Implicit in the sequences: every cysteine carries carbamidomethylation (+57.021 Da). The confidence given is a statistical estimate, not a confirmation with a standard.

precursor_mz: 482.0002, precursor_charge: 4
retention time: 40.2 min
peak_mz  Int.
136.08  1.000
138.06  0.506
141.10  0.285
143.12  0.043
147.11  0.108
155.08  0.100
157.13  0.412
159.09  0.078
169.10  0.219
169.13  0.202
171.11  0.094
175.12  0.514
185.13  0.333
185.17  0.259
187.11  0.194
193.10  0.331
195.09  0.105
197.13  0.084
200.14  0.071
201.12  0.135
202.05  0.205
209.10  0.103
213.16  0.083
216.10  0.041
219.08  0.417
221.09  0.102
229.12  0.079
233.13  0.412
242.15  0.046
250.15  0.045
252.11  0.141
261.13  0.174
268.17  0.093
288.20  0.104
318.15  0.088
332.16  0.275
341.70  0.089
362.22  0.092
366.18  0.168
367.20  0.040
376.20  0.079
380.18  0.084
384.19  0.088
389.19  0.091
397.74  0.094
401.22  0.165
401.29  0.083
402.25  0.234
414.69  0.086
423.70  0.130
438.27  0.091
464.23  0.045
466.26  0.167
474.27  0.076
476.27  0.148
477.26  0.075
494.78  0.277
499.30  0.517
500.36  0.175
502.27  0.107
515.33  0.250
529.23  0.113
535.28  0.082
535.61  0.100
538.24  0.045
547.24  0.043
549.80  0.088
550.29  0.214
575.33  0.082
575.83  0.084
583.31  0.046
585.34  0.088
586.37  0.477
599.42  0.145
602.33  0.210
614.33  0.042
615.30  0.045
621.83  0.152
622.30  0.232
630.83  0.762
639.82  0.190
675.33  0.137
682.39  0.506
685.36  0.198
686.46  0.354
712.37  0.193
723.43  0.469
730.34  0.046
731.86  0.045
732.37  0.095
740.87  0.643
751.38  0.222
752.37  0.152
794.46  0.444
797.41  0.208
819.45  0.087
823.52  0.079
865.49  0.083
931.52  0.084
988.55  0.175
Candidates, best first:
- IAM(ox)LGYGSQGHAHALNLR | 99%
Mods: oxidation on M3 | Molecular formula: C83H133N27O24S | Mass error: -1.1 ppm | Share of listed intensity explained: 56% | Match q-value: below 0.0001 | Source protein: Ketol-acid reductoisomerase (NADP(+)) (ilvC, A1B2W3) | Location: 19-36 | Protein's organism: Paracoccus denitrificans
Fragment matches: 136.08 Y immonium, 630.83 y12^2, 740.87 y14^2, 175.12 y1, 586.37 y5, 723.43 y6, 794.46 y7, 219.08 internal AM(ox), 157.13 a2, 233.13 internal M(ox)L-28, 185.13 b2, 193.10 internal GY-28, 494.78 y9^2, 332.16 b3, 515.33 y4, 402.25 y3, 550.29 y10-17^2, 602.33 y11^2, 797.41 y15^2, 712.37 y13^2, 988.55 y9, 261.13 internal M(ox)L, 466.26 y8^2, 621.83 y12-18^2, 502.27 b5, 195.09 internal GH, 288.20 y2, 209.10 internal HA, 221.09 internal GY, 732.37 y14-17^2, 397.74 y7^2, 171.11 internal LG, 268.17 b3-64, 362.22 y6^2, 438.27 b5-64, 389.19 internal AM(ox)LG, 318.15 internal M(ox)LG, 931.52 y8, 474.27 a5, 731.86 y14-18^2, 143.12 internal LG-28, 216.10 internal SQ

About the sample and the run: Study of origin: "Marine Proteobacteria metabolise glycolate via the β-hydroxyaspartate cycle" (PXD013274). In terms of species, the sample is from Paracoccus denitrificans PD1222. Sample conditions: strain: PD1222; material: cells; time: mid-exponential phase; extract: SDS lysate, tryptic peptides (SP3). enzyme=trypsin. The instrument was Q Exactive.